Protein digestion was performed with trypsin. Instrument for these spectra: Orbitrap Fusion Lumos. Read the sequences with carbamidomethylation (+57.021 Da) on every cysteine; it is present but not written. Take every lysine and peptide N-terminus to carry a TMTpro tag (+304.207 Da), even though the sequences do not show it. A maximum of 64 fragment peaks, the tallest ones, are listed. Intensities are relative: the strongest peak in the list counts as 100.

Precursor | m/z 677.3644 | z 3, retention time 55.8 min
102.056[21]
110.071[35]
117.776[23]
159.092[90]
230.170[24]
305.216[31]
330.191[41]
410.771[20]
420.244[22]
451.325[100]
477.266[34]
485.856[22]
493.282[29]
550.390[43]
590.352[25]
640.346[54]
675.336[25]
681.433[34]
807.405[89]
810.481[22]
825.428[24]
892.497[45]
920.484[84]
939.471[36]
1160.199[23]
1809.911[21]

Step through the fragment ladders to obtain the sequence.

The precursor, m/z 677.3644 with charge state 3+, has neutral mass 2029.071 Da.

y series, C-terminal residue first, counted from water plus a proton (19.018):
y1 451.325: +432.307 = K(+304.21)
y2 550.390: +99.065 = V
y3 681.433: +131.043 = M
y4 810.481: +129.048 = E
Intact peptide (MH+) less the final y ion: 1219.60 = unidentified residues

Start at 1.007 (a proton) and follow the b series from the N-terminus:
b1 420.244: +419.237 = D with the terminal +304.21
b2 477.266: +57.022 = G
b3 590.352: +113.086 = L/I
b5 807.405: +217.053 = possibly C(+57.02) + G (order not shown)
b6 920.484: +113.079 = L/I

Joining the ladders at b 920.484 and y 810.481: 300.12 = possibly H + Y, or N + W (order not shown)

That gives DGL{217.053}L{300.12}EMVK; these steps do not settle the rest. Leu and Ile weigh the same, so both are written L.

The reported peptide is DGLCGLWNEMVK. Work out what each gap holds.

C(cam)G weighs 217.052, for the gap of 217.053.
WN weighs 300.122, for the gap of 300.12.
Calculated mass 2029.062 Da; observed 2029.071 Da.

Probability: 0.99
Ion assignments: 451.325 (y1) | 159.092 (imm. W) | 807.405 (b5) | 920.484 (b6) | 892.497 (a6) | 550.390 (y2) | 681.433 (y3) | 477.266 (b2) | 305.216 (tag ion) | 590.352 (b3) | 810.481 (y4) | 420.244 (b1) | 102.056 (imm. E)